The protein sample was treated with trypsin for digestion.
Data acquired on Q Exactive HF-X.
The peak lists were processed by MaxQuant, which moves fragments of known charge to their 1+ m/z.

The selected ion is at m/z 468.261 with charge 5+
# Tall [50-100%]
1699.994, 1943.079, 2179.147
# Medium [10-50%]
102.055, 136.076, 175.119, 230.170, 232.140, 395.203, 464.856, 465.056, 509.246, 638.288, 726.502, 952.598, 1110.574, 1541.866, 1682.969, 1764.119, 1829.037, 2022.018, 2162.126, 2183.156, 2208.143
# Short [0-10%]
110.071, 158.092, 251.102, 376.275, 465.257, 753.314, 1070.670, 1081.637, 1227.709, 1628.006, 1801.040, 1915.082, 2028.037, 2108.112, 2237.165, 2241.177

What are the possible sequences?
1. (+229.16)-K(+229.16)RPEEEK(+229.16)DENYGR	99%

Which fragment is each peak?
1699.994 -> b8+, 1943.079 -> b10+, 1829.037 -> b9+, 136.076 -> imm. Y, 230.170 -> cleaved tag, 464.856 -> precursor-NH3^5, 465.056 -> precursor-NH3^5 M+1, 726.502 -> b2-NH3+, 395.203 -> y3+, 1682.969 -> b8-NH3+, 175.119 -> y1+, 509.246 -> y4+, 232.140 -> y2+, 638.288 -> y5+, 952.598 -> b4-NH3+, 102.055 -> imm. E, 1110.574 -> y7+, 1227.709 -> b6+, 1915.082 -> a10+, 158.092 -> y1-NH3+, 465.257 -> precursor-NH3^5 M+2, 1081.637 -> b5-NH3+, 1801.040 -> a9+, 753.314 -> y6+

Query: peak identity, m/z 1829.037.
The signal at m/z 1829.037 is annotated b9+: the first 9 residues (KRPEEEKDE), charge 1+.

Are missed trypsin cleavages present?
2, namely after K1 and K7.

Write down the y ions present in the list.
y1, y2, y3, y4, y5, y6 and y7.